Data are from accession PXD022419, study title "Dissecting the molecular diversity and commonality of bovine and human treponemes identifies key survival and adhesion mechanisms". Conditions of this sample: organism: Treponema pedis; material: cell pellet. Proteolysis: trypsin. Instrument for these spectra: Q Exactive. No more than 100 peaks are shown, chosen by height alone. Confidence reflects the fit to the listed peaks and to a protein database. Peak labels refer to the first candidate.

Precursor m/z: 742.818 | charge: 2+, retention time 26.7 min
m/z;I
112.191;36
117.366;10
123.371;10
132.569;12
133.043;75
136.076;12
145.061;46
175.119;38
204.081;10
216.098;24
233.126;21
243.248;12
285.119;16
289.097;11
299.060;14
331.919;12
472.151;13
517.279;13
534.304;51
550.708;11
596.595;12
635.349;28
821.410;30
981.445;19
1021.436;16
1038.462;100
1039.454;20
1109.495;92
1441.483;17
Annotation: 175.119: y(1) | 534.304: y(4) | 635.349: y(5) | 821.410: y(7) | 981.445: y(8) | 1038.462: y(9) | 1109.495: y(10) | 145.061: b(2) | 216.098: b(3) | 517.279: y(4)-NH3 | 1021.436: y(9)-NH3 | 289.097: int(GAC[Carbamidomethyl]) | 133.043: Imm-C(cam) | 136.076: Imm-Y
Putative peptide: SGAC[Carbamidomethyl]AGC[Carbamidomethyl]GETPYVR
Certainty: 99%
Formula: C59H93N19O22S2
Calculated mass: 1483.6184 Da
Matched intensity: 71%
Backbone bonds with an ion: 9 of 13